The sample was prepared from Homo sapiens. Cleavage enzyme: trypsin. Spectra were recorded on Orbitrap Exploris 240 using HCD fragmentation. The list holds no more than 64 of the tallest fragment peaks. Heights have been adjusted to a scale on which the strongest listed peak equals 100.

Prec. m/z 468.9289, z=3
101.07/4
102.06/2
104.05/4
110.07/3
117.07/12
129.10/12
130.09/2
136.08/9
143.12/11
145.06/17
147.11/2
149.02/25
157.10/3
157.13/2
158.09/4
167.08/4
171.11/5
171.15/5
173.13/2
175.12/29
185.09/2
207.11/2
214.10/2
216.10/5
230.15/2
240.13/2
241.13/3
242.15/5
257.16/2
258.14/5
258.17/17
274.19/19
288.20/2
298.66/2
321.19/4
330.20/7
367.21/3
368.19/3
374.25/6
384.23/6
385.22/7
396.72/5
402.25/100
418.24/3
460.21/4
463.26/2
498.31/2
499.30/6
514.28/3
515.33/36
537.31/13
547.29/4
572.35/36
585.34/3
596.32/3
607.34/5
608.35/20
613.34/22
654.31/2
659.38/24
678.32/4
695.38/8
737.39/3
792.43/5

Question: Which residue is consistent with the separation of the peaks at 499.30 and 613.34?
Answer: The spacing comes out at 114.04. That corresponds to asparagine (N), residue mass 114.04.

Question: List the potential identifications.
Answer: TRIQNPSAYAKR
Chance of being right: 99%

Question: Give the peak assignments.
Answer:
Imm-Q: 101.07
Imm-Y: 136.08
y1-17: 158.09
y1: 175.12
b2-17: 241.13
b5-17^2: 298.66
y3: 374.25
y7^2: 396.72
p-17^3: 463.26
b4: 499.30
y4: 537.31
a5: 585.34
b5-17: 596.32
y5: 608.35
b5: 613.34
y6: 695.38
y7: 792.43

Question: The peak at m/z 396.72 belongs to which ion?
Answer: The signal at m/z 396.72 is annotated y7^2: the last 7 residues (PSAYAKR), charge 2+.

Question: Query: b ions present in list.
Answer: b4 and b5.

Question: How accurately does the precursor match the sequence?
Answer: Error in ppm: +1.1 (calculated m/z 468.9284).

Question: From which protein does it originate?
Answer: La-related protein 4B (LARP4B, Q92615), residues 462 to 473.